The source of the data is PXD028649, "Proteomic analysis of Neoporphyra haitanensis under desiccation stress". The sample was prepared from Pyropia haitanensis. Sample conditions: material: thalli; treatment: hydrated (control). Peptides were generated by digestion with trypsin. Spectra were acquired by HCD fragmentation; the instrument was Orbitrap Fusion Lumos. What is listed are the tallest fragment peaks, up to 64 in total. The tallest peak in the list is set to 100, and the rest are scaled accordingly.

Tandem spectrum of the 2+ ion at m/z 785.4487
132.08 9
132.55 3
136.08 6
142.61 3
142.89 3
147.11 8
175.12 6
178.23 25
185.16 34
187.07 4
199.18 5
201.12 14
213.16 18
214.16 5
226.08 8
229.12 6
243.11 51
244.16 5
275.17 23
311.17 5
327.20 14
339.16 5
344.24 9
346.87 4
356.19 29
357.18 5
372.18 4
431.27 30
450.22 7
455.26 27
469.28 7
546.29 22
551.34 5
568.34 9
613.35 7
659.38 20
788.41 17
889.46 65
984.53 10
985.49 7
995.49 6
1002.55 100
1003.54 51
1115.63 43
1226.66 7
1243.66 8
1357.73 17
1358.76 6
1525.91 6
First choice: VINQILTEIDGVGAK
How sure: 0.99
Modified residues: none
Elemental formula: C69H120N18O23
Cleavages seen: 11 of 14
Measured neutral mass: 1568.883 Da
Fragment ions: 1002.55 -> y10, 889.46 -> y9, 243.11 -> int. NQ, 1115.63 -> y11, 185.16 -> a2, 431.27 -> y5, 356.19 -> int. INQ, 455.26 -> b4, 275.17 -> y3, 546.29 -> y6, 659.38 -> y7, 213.16 -> b2, 788.41 -> y8, 1357.73 -> y13, 201.12 -> y2-NH3, 327.20 -> b3, 984.53 -> y10-H2O, 568.34 -> b5, 147.11 -> y1, 469.28 -> int. INQI, 613.35 -> y12-H2O(2+), 1226.66 -> y12-NH3